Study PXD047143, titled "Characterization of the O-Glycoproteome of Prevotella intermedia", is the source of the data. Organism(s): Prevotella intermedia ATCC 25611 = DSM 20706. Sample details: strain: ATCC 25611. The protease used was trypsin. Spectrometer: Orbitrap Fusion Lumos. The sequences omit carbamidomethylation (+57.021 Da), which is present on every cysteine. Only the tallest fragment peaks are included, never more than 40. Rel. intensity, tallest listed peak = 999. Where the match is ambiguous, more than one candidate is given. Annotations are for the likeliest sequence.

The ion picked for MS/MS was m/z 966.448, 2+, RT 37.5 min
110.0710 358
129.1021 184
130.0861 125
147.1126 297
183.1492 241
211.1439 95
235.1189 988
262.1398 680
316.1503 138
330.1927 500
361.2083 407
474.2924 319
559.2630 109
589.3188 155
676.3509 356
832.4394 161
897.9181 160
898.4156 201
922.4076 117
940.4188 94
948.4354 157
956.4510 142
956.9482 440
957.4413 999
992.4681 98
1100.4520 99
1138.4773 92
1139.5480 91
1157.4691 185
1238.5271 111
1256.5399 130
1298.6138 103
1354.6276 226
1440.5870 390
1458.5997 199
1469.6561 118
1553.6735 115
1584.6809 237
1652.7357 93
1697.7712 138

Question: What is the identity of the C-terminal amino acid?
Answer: Lysine, i.e. K.

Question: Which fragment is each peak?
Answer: y1 at 147.1126, y2 at 262.1398, y3 at 361.2083, y4 at 474.2924, y5 at 589.3188, y6 at 676.3509, y8 at 832.4394, y9 at 992.4681, y10 at 1139.5480, y13 at 1354.6276, y14 at 1469.6561, y15 at 1584.6809, y16 at 1697.7712, y17^2+ at 897.9181, b2 at 235.1189, b9 at 940.4188, b10 at 1100.4520, b11 at 1157.4691, b12 at 1256.5399, b14 at 1458.5997, y1-H2O at 129.1021, y1-NH3 at 130.0861, b3-H2O at 330.1927, b9-H2O at 922.4076, b12-H2O at 1238.5271, b14-H2O at 1440.5870, b15-H2O at 1553.6735, b16-H2O at 1652.7357, parent-H2O^2+ at 957.4413, internal PI-CO at 183.1492, internal PI at 211.1439, internal SDL at 316.1503, Imm-H at 110.0710, y17^2+ iso1 at 898.4156

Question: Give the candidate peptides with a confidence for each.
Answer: HPIN[Deamidated]DGGTFCGVSDLVDK (prob. 0.98)

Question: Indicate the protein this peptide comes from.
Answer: Aminopeptidase (CTM59_12260, A0A0H5B800), residues 156 to 173; the same sequence is also encoded elsewhere (other genes: 6).